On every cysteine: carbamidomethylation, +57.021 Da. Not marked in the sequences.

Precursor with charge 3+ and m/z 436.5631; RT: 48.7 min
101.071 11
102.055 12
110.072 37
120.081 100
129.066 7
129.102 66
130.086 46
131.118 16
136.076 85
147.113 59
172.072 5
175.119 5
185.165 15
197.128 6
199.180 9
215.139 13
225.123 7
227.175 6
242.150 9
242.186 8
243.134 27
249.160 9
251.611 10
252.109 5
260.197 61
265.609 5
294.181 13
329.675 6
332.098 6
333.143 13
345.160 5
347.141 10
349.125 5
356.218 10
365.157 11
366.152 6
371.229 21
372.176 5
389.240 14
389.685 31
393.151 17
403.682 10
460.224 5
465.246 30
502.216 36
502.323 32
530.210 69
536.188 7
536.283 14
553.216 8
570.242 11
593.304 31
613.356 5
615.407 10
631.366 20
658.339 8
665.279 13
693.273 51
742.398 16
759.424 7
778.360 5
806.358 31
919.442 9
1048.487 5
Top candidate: [Gln->pyro-Glu]-QGSHHYIIELK
Estimated confidence: 0.99
Modifications: cyclisation to pyroglutamate on the N-terminus; Mass error: +0.4 ppm; Matched intensity: 65%; Bonds covered: 7 of 10; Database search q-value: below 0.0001; Protein match: Uricase (uox, A0A8C4IAE6); Observed mass: 1306.667 Da; Order taken from the database: Q1-H4
Fragment assignments: {"147.11": "y1", "260.20": "y2", "389.24": "y3", "502.32": "y4", "615.41": "y5", "393.15": "b4", "530.21": "b5", "265.61": "b5(2+)", "693.27": "b6", "347.14": "b6(2+)", "806.36": "b7", "403.68": "b7(2+)", "919.44": "b8", "460.22": "b8(2+)", "1048.49": "b9", "129.10": "y1-H2O", "130.09": "y1-NH3", "242.19": "y2-H2O", "371.23": "y3-H2O", "365.16": "a4", "502.22": "a5", "665.28": "a6", "778.36": "a7", "199.18": "internal II-CO", "215.14": "internal IE-CO", "225.12": "internal IE-H2O", "227.18": "internal II", "243.13": "internal IE", "356.22": "internal IIE", "101.07": "immonium Q", "102.06": "immonium E", "110.07": "immonium H", "136.08": "immonium Y"}
Apparently also in the isolation window: NNHFGFGAGNFK, 3+, precursor 437.21. Ions: y2 294.18, b3 366.15, y4 465.25, y5 536.28, b5 570.24, y6 593.30

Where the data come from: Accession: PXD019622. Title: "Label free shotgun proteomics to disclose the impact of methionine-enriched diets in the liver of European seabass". The sample originates from Dicentrarchus labrax. Experimental condition: material: liver; time: 85 days of feeding. Protease for the digest: trypsin. Instrument | Q Exactive.